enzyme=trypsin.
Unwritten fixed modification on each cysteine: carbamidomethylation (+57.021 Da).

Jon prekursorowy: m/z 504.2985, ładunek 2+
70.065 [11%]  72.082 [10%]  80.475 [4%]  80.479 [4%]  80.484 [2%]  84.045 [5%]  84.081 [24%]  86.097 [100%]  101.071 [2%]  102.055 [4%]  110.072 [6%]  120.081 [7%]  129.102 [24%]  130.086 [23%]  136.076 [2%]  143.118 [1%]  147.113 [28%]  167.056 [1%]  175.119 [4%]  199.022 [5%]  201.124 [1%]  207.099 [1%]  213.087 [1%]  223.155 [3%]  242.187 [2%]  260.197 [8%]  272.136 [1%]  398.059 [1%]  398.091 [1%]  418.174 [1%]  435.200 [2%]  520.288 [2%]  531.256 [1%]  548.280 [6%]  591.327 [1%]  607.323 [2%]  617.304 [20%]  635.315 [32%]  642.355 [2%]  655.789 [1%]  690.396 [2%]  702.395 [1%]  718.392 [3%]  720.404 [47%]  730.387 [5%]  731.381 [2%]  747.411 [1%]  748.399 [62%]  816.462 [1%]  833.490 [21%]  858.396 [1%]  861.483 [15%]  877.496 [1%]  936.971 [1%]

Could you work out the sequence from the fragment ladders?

The precursor, m/z 504.2985 with charge state 2+, has neutral mass 1006.582 Da.

The b ladder begins at 1.007 (a proton) and is read from the N-terminus:
b2 272.136: +271.129 = maybe D + R; order not shown
b3 435.200: +163.064 = Y
b4 548.280: +113.080 = L/I
b5 635.315: +87.035 = S
b6 748.399: +113.084 = L/I
b7 861.483: +113.084 = L/I
Final b -> MH+ less water: 128.10 = K

Reading, N- to C-terminus: <271.129>YLSLLK (unresolved stretches are given as masses). Any L could be I.

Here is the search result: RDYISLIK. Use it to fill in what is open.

RD accounts for the 271.129 gap (calc. 271.128).
The whole peptide comes to 1006.581 Da, against 1006.582 measured.

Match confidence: 0.99
Labelled peaks:
84.081: immonium K-NH3
86.097: immonium L/I
129.102: y(1)-H2O
130.086: y(1)-NH3
136.076: immonium Y
147.113: y(1)
201.124: int. IS
242.187: y(2)-H2O
260.197: y(2)
272.136: b(2)
418.174: b(3)-NH3
435.200: b(3)
520.288: a(4)
531.256: b(4)-NH3
548.280: b(4)
607.323: a(5)
617.304: b(5)-H2O
635.315: b(5)
720.404: a(6)
730.387: b(6)-H2O
748.399: b(6)
833.490: a(7)
861.483: b(7)